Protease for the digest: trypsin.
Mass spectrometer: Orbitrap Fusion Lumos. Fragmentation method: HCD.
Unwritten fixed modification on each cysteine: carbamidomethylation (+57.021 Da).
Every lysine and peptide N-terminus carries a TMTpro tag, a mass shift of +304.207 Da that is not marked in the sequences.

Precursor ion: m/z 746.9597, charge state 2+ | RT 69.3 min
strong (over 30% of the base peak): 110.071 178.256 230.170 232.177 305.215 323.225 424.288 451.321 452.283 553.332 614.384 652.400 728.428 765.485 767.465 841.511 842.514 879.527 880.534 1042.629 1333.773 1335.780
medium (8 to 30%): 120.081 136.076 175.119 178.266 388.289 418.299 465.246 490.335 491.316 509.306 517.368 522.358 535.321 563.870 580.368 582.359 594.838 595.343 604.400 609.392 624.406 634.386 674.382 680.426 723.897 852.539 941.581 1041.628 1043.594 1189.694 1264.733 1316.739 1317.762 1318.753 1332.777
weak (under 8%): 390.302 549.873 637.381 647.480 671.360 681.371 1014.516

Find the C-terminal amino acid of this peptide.
Lysine, symbol K.

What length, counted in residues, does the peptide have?
7 residues long.

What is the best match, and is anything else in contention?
{"FTVLNYK": "99%"}

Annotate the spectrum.
120.08 -> imm F; 136.08 -> imm Y; 305.22 -> whole tag; 424.29 -> a(1)+; 451.32 -> y(1)+; 452.28 -> b(1)+; 535.32 -> b(2)-H2O+; 553.33 -> b(2)+; 614.38 -> y(2)+; 624.41 -> a(3)+; 634.39 -> b(3)-H2O+; 652.40 -> b(3)+; 728.43 -> y(3)+; 765.49 -> b(4)+; 841.51 -> y(4)+; 842.51 -> y(4)+ isotope; 879.53 -> b(5)+; 1041.63 -> y(6)+

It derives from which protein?
Prostaglandin reductase 2 (Ptgr2, Q8VDQ1), residues 287 to 293.

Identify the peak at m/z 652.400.
You are looking at b(3)+ at m/z 652.400, which corresponds to the first 3 residues (FTV), charge 1+.

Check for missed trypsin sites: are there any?
None.